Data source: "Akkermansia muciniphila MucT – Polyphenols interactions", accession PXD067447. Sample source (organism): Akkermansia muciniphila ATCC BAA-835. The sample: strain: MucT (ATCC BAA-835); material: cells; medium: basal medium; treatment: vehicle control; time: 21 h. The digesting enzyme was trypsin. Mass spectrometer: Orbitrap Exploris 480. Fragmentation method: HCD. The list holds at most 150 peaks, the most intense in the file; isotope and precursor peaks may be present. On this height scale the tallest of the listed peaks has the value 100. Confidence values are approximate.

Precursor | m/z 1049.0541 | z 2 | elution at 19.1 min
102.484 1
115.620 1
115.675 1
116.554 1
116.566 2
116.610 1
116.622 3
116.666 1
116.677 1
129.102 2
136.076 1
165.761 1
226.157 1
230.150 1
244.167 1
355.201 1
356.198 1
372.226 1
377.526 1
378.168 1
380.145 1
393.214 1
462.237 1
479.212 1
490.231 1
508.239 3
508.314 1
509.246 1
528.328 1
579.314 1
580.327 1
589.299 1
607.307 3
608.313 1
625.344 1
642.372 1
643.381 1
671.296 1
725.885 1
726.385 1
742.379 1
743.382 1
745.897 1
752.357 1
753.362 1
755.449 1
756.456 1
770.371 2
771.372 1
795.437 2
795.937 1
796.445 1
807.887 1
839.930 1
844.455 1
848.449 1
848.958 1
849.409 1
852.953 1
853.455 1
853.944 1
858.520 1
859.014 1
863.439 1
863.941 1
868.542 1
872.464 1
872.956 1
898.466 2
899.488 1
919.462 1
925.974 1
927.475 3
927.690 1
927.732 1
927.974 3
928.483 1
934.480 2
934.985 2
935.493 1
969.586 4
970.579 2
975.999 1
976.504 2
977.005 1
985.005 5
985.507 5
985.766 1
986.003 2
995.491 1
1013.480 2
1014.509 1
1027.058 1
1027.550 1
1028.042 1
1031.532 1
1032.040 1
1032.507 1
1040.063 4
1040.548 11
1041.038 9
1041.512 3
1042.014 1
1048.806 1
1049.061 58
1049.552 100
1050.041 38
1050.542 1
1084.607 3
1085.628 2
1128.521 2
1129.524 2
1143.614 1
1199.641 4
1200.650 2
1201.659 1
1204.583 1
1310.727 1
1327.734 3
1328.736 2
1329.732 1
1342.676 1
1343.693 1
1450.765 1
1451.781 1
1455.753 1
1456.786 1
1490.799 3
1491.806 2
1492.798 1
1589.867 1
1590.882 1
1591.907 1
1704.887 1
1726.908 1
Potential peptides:
1. KTYDVYKDDTLLNRQPK (0.99)
Modified residues: none
Formula: C93H149N25O30
Precursor error: +1.6 ppm
Bonds covered: 16 of 16
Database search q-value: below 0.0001
Taxon: Akkermansia muciniphila
Neutral mass: 2096.094 Da
Order not shown by the fragments: none
Peak labels:
- 129.10: y1-H2O
- 136.08: imm Y
- 226.16: y2-H2O
- 230.15: b2
- 244.17: y2
- 355.20: y3-NH3
- 372.23: y3
- 378.17: internal-YDV
- 380.15: internal-TYD
- 393.21: b3
- 479.21: internal-TYDV
- 490.23: b4-H2O
- 508.24: b4
- 509.25: b4 isotope
- 528.33: y4
- 579.31: a5
- 589.30: b5-H2O
- 607.31: b5
- 608.31: b5 isotope
- 625.34: y5-NH3
- 642.37: y5
- 643.38: y5 isotope
- 742.38: a6
- 743.38: a6 isotope
- 745.90: y12 2+
- 752.36: b6-H2O
- 753.36: b6-H2O isotope
- 755.45: y6
- 756.46: y6 isotope
- 770.37: b6
- 771.37: b6 isotope
- 795.44: y13 2+
- 795.94: y13 2+ isotope
- 796.45: y13 2+ 2nd isotope
- 852.95: y14 2+
- 853.46: y14 2+ isotope
- 863.44: b14 2+
- 863.94: b14 2+ isotope
- 868.54: y7
- 898.47: b7
- 925.97: y15-NH3 2+
- 927.48: b15 2+
- 927.97: b15 2+ isotope
- 928.48: b15 2+ 2nd isotope
- 934.48: y15 2+
- 934.99: y15 2+ isotope
- 935.49: y15 2+ 2nd isotope
- 969.59: y8
- 976.00: b16 2+
- 976.50: y16-NH3 2+
- 977.01: y16-NH3 2+ isotope
- 985.01: y16 2+
- 985.51: y16 2+ isotope
- 986.00: y16 2+ 2nd isotope
- 995.49: b8-H2O
- 1013.48: b8
- 1040.06: prec-H2O 2+
- 1040.55: prec-NH3 2+
- 1084.61: y9
- 1128.52: b9
- 1129.52: b9 isotope
- 1199.64: y10
- 1200.65: y10 isotope
- 1201.66: y10 2nd isotope
- 1327.73: y11
- 1328.74: y11 isotope
- 1329.73: y11 2nd isotope
- 1455.75: b12
- 1490.80: y12
- 1491.81: y12 isotope
- 1492.80: y12 2nd isotope
- 1589.87: y13
- 1590.88: y13 isotope
- 1704.89: y14